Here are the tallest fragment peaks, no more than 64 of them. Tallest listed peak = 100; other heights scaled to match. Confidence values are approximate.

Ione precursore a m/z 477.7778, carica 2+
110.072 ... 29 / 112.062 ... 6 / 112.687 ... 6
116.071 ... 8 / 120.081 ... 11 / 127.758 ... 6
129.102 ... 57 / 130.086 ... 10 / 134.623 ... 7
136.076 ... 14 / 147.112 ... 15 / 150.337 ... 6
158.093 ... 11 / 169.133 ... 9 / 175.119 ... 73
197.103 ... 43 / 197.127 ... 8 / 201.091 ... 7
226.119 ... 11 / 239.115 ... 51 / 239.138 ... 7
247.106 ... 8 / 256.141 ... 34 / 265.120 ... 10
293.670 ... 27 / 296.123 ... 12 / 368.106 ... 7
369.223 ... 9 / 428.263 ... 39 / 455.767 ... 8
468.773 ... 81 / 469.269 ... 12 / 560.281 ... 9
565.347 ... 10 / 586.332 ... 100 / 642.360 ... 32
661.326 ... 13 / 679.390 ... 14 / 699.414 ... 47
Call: [Acetyl]-GRIPVNTR
ID confidence: high
Mods: acetylation on the N-terminus
Elemental formula: C40H71N15O12
Calculated mass: 953.5407 Da
Precursor mass error: +0.4 ppm
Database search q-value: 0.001
From protein: Dihydrolipoyl dehydrogenase, mitochondrial (DLD, P09622)
Residues: 335-342
Observed mass: 953.541 Da
Order taken from the database: P4-V5
Fragment matches:
| m/z | ion |
|---|---|
| 175.119 | y1 |
| 586.332 | y5 |
| 293.670 | y5++ |
| 699.414 | y6 |
| 428.263 | y7++ |
| 256.141 | b2 |
| 369.223 | b3 |
| 565.347 | b5 |
| 679.390 | b6 |
| 158.093 | y1-NH3 |
| 239.115 | b2-NH3 |
| 468.773 | precursor-H2O++ |
| 469.269 | precursor-NH3++ |
| 169.133 | int(PV-CO) |
| 197.127 | int(PV) |

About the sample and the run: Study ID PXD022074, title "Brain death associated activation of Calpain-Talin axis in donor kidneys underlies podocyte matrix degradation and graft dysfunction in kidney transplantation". This one is from Homo sapiens. Sample conditions: run type: fraction series; material: kidney cortex biopsy, pooled; fraction: gel slice 13. Digest: trypsin. Instrument for these spectra: Q Exactive HF.